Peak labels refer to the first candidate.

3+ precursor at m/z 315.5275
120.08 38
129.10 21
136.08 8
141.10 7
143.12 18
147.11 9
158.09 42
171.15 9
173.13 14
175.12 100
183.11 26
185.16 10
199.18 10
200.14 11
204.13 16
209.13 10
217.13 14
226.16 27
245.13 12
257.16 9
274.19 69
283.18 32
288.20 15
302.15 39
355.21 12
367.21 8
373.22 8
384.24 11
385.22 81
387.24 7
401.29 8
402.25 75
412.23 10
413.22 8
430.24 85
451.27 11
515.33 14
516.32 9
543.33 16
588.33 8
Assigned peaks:
120.08,Imm-F
158.09,y1-NH3
175.12,y1
209.13,b2-NH3
217.13,internal PF-CO
226.16,b2
245.13,internal PF
257.16,y2-NH3
274.19,y2
302.15,internal PFG
355.21,b3-H2O
373.22,b3
384.24,y3-H2O
385.22,y3-NH3
402.25,y3
412.23,b4-H2O
413.22,b4-NH3
430.24,b4
515.33,y4
543.33,b5
Peptide call: KPFGIQVR (confidence 0.99)
Chemical formula: C44H73N13O10
Calculated monoisotopic mass: 943.5603 Da
Matched intensity: 73%
Bond coverage: 6 of 7
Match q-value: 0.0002
Protein match: alpha-glucosidase (SI, A0A8V0X7U5)
Protein's organism: Gallus gallus
Order taken from the database: K1-P2

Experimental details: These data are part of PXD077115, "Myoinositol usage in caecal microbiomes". Species: Gallus gallus. The sample: material: enrichment culture cell pellet from caecal digesta; treatment: 13C-labelled myo-inositol, 1 mM; dose: 1 mM; time: 8 hour incubation; medium: anaerobic minimal medium, 39 °C. The digest was prepared with trypsin. Tandem mass spectra were obtained on Q Exactive HF by means of HCD fragmentation.